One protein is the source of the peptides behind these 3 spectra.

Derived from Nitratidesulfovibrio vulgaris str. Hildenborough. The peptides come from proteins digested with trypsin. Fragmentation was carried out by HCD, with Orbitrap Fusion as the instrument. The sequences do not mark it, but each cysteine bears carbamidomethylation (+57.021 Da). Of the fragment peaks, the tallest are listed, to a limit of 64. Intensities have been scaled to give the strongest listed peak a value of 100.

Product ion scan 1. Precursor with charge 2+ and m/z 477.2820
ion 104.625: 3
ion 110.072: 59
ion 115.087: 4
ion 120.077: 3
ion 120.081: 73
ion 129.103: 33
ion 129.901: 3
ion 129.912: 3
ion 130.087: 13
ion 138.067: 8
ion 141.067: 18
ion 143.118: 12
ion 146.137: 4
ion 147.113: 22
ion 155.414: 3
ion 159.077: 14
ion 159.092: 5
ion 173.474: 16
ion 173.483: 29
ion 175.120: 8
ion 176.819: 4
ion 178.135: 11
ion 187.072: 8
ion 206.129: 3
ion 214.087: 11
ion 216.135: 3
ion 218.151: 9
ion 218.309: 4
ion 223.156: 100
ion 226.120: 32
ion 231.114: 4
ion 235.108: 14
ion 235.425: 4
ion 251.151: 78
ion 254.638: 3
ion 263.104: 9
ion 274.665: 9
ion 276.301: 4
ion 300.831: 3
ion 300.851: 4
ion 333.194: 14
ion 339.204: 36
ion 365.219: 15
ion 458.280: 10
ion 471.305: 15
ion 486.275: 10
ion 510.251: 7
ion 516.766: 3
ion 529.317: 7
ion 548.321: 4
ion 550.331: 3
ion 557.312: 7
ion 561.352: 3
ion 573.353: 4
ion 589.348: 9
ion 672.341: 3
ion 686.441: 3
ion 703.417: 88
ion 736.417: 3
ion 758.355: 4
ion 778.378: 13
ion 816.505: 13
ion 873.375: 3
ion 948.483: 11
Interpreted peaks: immonium H (110.07) | immonium F (120.08) | y1-H2O (129.10) | y1-NH3 (130.09) | y1 (147.11) | y2 (218.15) | a2 (223.16) | int PQ (226.12) | b2 (251.15) | int LPQ (339.20) | y3 (365.22) | int PQIF (486.28) | int PQIFA (557.31) | a5 (561.35) | b5 (589.35) | y6 (703.42) | b6 (736.42) | y7 (816.51)
Possible peptides:
#1 HLPQIFAK: 0.98

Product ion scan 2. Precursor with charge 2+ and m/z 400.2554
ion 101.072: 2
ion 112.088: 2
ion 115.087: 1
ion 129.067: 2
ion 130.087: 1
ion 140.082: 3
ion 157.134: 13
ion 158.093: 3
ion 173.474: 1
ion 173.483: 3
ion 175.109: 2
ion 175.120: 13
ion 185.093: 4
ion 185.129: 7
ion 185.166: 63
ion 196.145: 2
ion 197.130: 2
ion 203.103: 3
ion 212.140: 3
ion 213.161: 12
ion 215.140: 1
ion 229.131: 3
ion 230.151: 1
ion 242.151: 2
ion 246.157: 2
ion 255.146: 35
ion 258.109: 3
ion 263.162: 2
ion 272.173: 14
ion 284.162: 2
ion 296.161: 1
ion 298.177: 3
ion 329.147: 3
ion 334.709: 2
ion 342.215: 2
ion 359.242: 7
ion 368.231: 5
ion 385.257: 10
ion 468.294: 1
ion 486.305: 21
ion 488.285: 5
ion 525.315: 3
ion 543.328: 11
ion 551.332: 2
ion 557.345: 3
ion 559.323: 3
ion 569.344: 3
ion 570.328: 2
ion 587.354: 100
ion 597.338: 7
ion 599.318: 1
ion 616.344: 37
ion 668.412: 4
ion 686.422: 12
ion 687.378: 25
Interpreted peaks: immonium R-NH3 (112.09) | y1-NH3 (158.09) | int TT-CO (175.11) | y1 (175.12) | int TT-H2O (185.09) | a2 (185.17) | int TL-H2O (197.13) | int TT (203.10) | b2 (213.16) | int TL (215.14) | y2-NH3 (255.15) | y2 (272.17) | y6-H2O 2+ (334.71) | y3-NH3 (368.23) | y3 (385.26) | y4-H2O (468.29) | y4 (486.31) | y5-H2O (569.34) | y5-NH3 (570.33) | y5 (587.35) | y6-H2O (668.41) | y6 (686.42)
Possible peptides:
#1 LVTTLPR: 0.99
Probably co-isolated: LAGAEIAR (2+, m/z 400.73): b2 (185.13) | b3 (242.15) | y2 (246.16) | y3 (359.24) | y4 (488.29) | y5 (559.32) | y6 (616.34) | y7 (687.38)

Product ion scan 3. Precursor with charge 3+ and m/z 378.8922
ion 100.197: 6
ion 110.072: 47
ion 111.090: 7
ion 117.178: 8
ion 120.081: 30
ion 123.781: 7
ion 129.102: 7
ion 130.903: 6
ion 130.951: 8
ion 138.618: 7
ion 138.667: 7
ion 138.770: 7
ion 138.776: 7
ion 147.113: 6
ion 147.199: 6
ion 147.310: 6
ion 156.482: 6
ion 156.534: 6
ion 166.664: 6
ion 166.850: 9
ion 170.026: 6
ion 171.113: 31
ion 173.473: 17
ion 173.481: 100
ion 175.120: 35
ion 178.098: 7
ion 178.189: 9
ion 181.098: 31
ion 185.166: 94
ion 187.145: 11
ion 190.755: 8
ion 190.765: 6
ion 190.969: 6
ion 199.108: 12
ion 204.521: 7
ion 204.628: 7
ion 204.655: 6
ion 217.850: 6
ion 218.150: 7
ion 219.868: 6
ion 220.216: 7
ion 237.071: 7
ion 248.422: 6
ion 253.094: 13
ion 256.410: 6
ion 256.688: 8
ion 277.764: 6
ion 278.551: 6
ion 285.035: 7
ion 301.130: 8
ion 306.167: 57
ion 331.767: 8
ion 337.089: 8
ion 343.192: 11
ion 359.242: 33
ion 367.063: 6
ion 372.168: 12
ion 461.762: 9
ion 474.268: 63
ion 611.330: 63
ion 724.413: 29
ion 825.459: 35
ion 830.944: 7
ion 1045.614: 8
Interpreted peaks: immonium H (110.07) | int PT-CO (171.11) | y1 (175.12) | int PT-H2O (181.10) | a2 (185.17) | int PT (199.11) | int HD (253.09) | y5 2+ (306.17) | y3 (359.24) | y8 2+ (461.76) | y4 (474.27) | y5 (611.33) | y6 (724.41) | y7 (825.46)
Possible peptides:
#1 LVPTLHDALR: 0.99

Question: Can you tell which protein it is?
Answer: Iron-sulfur cluster-binding protein (DVU_3033, Q726S3).

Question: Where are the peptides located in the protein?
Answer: LVTTLPR (226-232), LVPTLHDALR (243-252), HLPQIFAK (436-443).

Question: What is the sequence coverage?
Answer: Coverage: 25 of 717 residues, 3%.